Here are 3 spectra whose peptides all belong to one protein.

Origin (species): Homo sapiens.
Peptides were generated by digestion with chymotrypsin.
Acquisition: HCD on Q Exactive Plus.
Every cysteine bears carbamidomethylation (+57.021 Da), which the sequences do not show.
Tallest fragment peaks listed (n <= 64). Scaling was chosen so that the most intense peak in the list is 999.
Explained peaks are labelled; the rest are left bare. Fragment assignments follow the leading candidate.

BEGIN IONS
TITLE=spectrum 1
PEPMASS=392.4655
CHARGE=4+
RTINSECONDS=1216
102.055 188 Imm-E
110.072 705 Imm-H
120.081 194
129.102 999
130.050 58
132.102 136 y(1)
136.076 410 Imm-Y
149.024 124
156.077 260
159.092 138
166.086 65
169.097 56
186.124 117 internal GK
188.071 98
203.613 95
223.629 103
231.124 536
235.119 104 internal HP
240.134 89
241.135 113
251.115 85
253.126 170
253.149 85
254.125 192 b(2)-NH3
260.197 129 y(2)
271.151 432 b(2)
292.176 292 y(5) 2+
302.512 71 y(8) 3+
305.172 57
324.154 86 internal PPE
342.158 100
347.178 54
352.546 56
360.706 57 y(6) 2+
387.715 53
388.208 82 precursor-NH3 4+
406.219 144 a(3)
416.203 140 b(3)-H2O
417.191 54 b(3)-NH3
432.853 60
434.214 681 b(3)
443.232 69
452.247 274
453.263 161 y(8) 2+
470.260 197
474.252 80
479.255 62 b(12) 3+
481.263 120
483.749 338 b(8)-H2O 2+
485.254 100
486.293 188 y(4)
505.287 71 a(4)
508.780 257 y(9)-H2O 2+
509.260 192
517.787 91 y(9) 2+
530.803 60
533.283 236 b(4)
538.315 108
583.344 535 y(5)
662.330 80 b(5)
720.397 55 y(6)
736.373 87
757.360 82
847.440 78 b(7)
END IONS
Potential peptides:
- NRYVEGKHPPEKL | 0.99

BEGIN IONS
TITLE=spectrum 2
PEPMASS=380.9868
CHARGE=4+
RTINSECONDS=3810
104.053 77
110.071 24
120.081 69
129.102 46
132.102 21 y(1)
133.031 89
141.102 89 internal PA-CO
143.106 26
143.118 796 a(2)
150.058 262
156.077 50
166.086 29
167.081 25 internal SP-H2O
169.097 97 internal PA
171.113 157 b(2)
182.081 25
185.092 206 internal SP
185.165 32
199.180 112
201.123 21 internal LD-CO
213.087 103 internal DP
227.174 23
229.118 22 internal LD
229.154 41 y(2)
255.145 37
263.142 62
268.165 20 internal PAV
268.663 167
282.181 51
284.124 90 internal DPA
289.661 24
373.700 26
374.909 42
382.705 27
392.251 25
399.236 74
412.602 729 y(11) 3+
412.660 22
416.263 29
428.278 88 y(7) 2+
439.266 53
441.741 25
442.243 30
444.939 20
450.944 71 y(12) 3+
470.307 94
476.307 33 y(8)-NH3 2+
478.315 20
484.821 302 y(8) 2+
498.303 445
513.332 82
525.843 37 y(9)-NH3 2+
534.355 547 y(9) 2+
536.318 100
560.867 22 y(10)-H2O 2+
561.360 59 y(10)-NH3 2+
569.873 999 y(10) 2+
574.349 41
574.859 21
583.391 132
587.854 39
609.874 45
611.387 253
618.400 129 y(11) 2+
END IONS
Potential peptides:
- GLDPAVIKVRRSPL | 0.99

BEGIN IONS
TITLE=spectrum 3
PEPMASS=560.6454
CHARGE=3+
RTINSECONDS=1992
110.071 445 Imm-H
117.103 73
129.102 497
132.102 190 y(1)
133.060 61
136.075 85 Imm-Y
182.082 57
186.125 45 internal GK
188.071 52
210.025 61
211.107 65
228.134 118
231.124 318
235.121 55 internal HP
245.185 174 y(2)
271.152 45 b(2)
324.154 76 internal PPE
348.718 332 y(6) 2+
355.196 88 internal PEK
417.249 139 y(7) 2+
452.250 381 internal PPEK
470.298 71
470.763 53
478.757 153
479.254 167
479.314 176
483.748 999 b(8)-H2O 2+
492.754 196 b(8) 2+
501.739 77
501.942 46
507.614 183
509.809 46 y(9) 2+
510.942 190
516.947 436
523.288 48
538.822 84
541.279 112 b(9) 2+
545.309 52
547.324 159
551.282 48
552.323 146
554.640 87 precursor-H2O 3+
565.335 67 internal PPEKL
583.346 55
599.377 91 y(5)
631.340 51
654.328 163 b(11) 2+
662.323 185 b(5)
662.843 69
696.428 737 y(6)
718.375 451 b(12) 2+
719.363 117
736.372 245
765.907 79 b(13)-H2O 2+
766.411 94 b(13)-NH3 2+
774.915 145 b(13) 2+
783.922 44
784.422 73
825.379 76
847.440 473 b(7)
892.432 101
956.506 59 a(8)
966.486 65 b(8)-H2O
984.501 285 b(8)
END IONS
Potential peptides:
- NRYVEGKHPPEKLL | 0.99

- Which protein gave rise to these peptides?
  Heat shock 70 kDa protein 12A (HSPA12A, O43301).

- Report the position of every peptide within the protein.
  GLDPAVIKVRRSPL (522-535), NRYVEGKHPPEKL (543-555), NRYVEGKHPPEKLL (543-556).

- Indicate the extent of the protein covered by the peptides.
  Together they cover 28 out of 675 residues (4%).